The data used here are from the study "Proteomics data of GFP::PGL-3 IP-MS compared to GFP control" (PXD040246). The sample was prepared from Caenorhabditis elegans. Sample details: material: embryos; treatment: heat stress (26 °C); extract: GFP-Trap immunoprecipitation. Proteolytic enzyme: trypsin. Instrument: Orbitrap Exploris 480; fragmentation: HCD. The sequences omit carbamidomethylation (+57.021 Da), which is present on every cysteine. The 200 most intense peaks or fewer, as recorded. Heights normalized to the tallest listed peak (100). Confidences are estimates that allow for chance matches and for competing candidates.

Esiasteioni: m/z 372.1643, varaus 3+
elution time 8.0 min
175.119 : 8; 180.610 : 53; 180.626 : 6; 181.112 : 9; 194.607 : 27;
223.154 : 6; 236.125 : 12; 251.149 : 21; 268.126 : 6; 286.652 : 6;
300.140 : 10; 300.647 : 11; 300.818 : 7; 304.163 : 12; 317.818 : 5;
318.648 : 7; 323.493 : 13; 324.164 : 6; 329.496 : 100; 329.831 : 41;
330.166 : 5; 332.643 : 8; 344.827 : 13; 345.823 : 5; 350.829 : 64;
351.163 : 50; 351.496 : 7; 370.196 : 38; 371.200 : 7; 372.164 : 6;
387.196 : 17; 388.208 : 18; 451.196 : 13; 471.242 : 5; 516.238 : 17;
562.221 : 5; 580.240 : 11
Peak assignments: 175.119 -> y1 | 304.163 -> y2 | 451.196 -> y3 | 580.240 -> y4 | 251.149 -> b2 | 388.208 -> b3 | 194.607 -> b3²⁺ | 268.126 -> b4²⁺ | 332.643 -> b5²⁺ | 387.196 -> y3-CH4SO | 516.238 -> y4-CH4SO | 562.221 -> y4-H2O | 370.196 -> b3-H2O | 471.242 -> b4-CH4SO | 223.154 -> a2 | 350.829 -> precursor-CH4SO³⁺ | 372.164 -> precursor³⁺ | 351.163 -> precursor-CH4SO³⁺+i | 351.496 -> precursor-CH4SO³⁺+2i | 371.200 -> b3-H2O+i
Match: HLHM(ox)EM(ox)ER
Confidence: 99%
Share of listed intensity explained: 53%
Backbone bonds with an ion: 6 of 7
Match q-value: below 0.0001
Organism: Caenorhabditis elegans
Measured neutral mass: 1113.471 Da
Stretches of unproven order: H1-L2